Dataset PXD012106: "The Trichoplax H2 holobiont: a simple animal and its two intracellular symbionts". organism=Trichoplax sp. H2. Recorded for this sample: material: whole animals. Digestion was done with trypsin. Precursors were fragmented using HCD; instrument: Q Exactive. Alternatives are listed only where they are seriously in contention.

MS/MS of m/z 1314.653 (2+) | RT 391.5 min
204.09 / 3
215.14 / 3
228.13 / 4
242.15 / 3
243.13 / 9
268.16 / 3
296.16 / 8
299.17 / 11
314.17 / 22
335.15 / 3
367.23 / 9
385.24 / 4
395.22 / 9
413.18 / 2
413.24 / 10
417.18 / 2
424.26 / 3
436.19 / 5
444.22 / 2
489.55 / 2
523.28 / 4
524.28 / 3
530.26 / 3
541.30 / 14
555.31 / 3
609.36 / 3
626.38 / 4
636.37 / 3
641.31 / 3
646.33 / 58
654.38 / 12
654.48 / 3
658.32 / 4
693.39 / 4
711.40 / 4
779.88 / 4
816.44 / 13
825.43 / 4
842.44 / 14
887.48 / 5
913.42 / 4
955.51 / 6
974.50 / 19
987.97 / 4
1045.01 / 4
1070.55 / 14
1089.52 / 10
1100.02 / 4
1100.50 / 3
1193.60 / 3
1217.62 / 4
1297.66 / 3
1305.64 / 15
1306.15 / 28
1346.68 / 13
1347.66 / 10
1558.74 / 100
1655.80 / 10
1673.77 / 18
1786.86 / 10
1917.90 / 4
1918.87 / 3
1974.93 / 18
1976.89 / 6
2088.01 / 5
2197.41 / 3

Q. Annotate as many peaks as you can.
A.
m/z 1558.74: y_14
m/z 646.33: y_5
m/z 1306.15: p-NH3++
m/z 314.17: b_3
m/z 974.50: y_9
m/z 1673.77: y_15
m/z 1974.93: y_18
m/z 1305.64: p-H2O++
m/z 541.30: b_5
m/z 1070.55: b_10
m/z 842.44: b_8
m/z 816.44: y_7
m/z 1346.68: y_12
m/z 654.38: b_6
m/z 299.17: AVQ internal
m/z 1089.52: y_10
m/z 1786.86: y_16
m/z 413.24: b_4
m/z 243.13: b_2
m/z 395.22: b_4-H2O
m/z 296.16: b_3-H2O
m/z 955.51: b_9
m/z 436.19: y_3
m/z 2088.01: y_19
m/z 887.48: y_8
m/z 1917.90: y_17
m/z 228.13: VQ internal
m/z 385.24: a_4
m/z 693.39: b_7-H2O
m/z 1217.62: y_11
m/z 779.88: y_14++
m/z 523.28: b_5-H2O
m/z 711.40: b_7
m/z 1100.02: y_20-NH3++
m/z 825.43: b_8-NH3
m/z 626.38: a_6
m/z 987.97: y_18++
m/z 268.16: GLP internal
m/z 524.28: b_5-NH3
m/z 1193.60: y_22++
m/z 335.15: y_2
m/z 215.14: a_2
m/z 242.15: QL internal
m/z 636.37: b_6-H2O
m/z 417.18: GMLD internal

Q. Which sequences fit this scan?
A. ELAVQLGMLDPDEKDSAGLPLTC[Carbamidomethyl]R (confidence 99%)

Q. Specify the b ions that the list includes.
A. b2, b3, b4, b5, b6, b7, b8, b9 and b10.

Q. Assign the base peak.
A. The m/z 1558.74 peak is y_14, meaning the last 14 residues (PDEKDSAGLPLTCR), charge 1+.